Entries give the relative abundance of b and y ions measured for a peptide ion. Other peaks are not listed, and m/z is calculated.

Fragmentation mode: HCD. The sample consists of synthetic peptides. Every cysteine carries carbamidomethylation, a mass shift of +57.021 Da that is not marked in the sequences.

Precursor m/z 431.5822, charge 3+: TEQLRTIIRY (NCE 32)
182.08 7 = y1 / 231.10 8 = b2 / 338.18 6 = y2 / 411.25 8 = y6++ / 451.27 14 = y3 / 467.80 22 = y7++ / 531.82 100 = y8++ / 564.35 5 = y4 / 596.35 76 = y9++ / 628.34 2 = b5
665.40 13 = y5

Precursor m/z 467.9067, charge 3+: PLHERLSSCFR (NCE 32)
175.12 9 = y1 / 211.14 4 = b2 / 463.24 10 = y7++ / 482.22 1 = y3 / 527.76 21 = y8++ / 569.25 4 = y4 / 596.29 100 = y9++ / 652.83 61 = y10++ / 656.28 5 = y5 / 769.37 4 = y6

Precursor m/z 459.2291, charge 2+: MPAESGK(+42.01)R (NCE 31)
175.12 5 = y1 / 229.10 6 = b2 / 300.14 10 = b3 / 393.71 100 = y7++ / 402.25 7 = y3 / 429.18 3 = b4 / 489.28 33 = y4 / 618.32 41 = y5 / 689.36 73 = y6 / 786.41 61 = y7

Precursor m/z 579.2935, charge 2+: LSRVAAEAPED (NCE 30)
134.04 4 = y1 / 263.09 4 = y2 / 360.14 74 = y3 / 364.21 2 = b7++ / 399.73 6 = b8++ / 431.18 10 = y4 / 448.25 5 = b9++ / 527.33 4 = b5 / 598.37 5 = b6 / 727.41 34 = b7
798.45 100 = b8 / 1024.54 2 = b10

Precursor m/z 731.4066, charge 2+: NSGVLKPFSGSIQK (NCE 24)
147.11 11 = y1 / 202.08 12 = b2 / 259.10 24 = b3 / 275.17 14 = y2 / 358.17 48 = b4 / 388.26 3 = y3 / 471.26 31 = b5 / 475.29 2 = y4 / 496.28 2 = y9++ / 532.31 3 = y5
537.78 2 = b11++ / 552.82 5 = y10++ / 599.35 11 = b6 / 602.36 3 = y11++ / 619.34 4 = y6 / 630.87 19 = y12++ / 658.35 3 = b13++ / 674.39 13 = y13++ / 766.41 2 = y7 / 843.47 2 = b8
863.46 100 = y8 / 930.50 2 = b9 / 987.53 2 = b10 / 991.56 27 = y9 / 1074.56 6 = b11 / 1104.64 30 = y10 / 1187.64 14 = b12 / 1260.73 4 = y12 / 1315.70 8 = b13